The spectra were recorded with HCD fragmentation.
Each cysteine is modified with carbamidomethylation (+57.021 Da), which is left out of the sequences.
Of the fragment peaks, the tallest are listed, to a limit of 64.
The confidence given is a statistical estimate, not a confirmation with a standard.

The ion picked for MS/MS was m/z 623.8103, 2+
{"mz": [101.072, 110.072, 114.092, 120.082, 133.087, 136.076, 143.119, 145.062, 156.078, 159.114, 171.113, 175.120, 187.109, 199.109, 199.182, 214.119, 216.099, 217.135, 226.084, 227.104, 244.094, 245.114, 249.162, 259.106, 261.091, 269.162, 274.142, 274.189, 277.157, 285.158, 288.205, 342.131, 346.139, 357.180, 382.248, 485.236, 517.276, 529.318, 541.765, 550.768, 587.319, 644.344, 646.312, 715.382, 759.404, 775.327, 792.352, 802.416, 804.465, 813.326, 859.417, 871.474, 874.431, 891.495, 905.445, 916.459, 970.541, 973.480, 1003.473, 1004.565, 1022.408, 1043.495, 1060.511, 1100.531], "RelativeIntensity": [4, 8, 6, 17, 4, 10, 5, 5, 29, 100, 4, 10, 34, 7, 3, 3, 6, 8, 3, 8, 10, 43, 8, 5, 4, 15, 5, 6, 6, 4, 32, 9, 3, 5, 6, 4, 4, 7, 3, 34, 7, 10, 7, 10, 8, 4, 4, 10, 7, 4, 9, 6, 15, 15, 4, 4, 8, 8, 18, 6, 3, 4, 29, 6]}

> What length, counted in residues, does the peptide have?
The peptide has 12 residues.

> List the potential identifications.
SVSGNSADFLLH
Match confidence: 99%

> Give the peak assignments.
110.072,imm. H
120.082,imm. F
145.062,int(SG)
156.078,y1
159.114,a2
187.109,b2
259.106,int(SGN)
269.162,y2
274.142,b3
346.139,int(SGNS)
382.248,y3
529.318,y4
644.344,y5
715.382,y6
802.416,y7
916.459,y8
973.480,y9
1043.495,y10-NH3
1060.511,y10

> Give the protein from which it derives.
Immunoglobulin superfamily member 1 (IGSF1, Q8N6C5), residues 919 to 930.